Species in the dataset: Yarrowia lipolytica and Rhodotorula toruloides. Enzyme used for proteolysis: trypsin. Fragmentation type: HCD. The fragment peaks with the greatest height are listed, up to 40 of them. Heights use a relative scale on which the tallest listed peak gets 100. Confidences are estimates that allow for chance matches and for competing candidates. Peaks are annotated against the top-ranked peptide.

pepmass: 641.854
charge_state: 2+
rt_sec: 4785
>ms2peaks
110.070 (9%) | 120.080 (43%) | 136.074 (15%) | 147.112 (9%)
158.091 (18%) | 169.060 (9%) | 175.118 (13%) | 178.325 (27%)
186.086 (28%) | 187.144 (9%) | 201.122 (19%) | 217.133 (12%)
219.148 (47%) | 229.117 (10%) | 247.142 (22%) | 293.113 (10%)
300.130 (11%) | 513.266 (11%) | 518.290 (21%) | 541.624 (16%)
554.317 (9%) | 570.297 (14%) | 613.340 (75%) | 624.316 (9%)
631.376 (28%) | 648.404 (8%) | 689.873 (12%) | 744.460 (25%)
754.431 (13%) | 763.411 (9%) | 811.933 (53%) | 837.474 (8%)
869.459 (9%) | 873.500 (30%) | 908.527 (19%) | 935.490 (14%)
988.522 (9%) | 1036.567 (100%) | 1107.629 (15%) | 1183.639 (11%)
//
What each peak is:
120.080	Imm-F
136.074	Imm-Y
158.091	y1-NH3
175.118	y1
219.148	a2
247.142	b2
293.113	int(YE)
518.290	y4
631.376	y5
744.460	y6
873.500	y7
1036.567	y8
1183.639	y9
Best match: VFYELITLER
ID confidence: probable, 90%
Runners-up: VFYELLTLER [unlikely, 5%]
Leucine and isoleucine cannot be told apart here.
Mods: none; Calculated monoisotopic mass: 1281.6969 Da; Bonds covered: 7 of 9; Measured neutral mass: 1281.693 Da